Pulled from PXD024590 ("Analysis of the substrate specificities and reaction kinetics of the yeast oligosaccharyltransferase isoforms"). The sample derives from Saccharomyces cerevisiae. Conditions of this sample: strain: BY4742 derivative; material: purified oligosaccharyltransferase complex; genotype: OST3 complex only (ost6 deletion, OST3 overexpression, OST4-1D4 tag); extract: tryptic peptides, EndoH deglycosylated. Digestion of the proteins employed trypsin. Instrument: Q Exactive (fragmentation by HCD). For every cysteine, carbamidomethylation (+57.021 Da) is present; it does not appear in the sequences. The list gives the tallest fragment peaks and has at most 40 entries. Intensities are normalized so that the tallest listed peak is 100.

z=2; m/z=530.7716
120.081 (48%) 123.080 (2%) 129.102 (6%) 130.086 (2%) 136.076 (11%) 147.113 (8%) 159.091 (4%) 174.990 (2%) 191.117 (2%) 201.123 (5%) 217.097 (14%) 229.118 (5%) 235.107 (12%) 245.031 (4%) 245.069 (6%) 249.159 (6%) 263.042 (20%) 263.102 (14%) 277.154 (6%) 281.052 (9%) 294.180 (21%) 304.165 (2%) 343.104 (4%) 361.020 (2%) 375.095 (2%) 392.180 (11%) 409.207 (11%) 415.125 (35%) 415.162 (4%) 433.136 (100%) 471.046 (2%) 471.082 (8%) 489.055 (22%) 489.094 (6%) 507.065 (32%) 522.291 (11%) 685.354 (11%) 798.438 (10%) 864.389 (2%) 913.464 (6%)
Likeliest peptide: FDIYLDFK, 0.99
Modifications: none | Error: +0.9 ppm | Backbone bonds with an ion: 7 of 7 | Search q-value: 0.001 | Organism: Saccharomyces cerevisiae | Measured neutral mass: 1059.529 Da | Specificity: one end was not made by the enzyme
Explained peaks:
mz,ion
120.081,imm. F
129.102,y1-H2O
130.086,y1-NH3
136.076,imm. Y
147.113,y1
235.107,a2
263.102,b2
277.154,y2-NH3
294.180,y2
392.180,y3-NH3
409.207,y3
522.291,y4
685.354,y5
798.438,y6
913.464,y7